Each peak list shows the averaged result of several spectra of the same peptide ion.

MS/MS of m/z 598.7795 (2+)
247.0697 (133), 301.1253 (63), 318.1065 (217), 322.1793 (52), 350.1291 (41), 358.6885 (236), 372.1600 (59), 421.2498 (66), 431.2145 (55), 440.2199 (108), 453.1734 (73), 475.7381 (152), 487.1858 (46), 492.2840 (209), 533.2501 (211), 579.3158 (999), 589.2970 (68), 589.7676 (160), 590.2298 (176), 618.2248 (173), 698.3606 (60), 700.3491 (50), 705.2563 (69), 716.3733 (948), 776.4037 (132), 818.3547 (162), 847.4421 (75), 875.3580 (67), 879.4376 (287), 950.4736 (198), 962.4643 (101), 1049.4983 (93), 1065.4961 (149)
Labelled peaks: 247.0697: b2+; 301.1253: int. YH; 318.1065: b3+; 322.1793: y2+; 350.1291: int. DAY; 358.6885: y6++; 372.1600: int. AYH; 421.2498: y3+; 431.2145: y7-H2O++; 440.2199: y7++; 475.7381: y8++; 487.1858: int. DAYH; 492.2840: y4+; 533.2501: y9++; 579.3158: y5+; 589.7676: p-H2O++; 590.2298: a5+; 618.2248: b5+; 698.3606: y6-H2O+; 705.2563: b6+; 716.3733: y6+; 875.3580: b8+; 879.4376: y7+; 950.4736: y8+; 1065.4961: y9+
ID: MDAYHSAVFR
Certainty: secure, 99%
Competing matches: none in contention
Calculated monoisotopic mass: 1195.5444 Da | Intensity explained: 87% | Backbone bonds with an ion: 8 of 9

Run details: Organism(s): Zea mays. Precursors were fragmented using CID.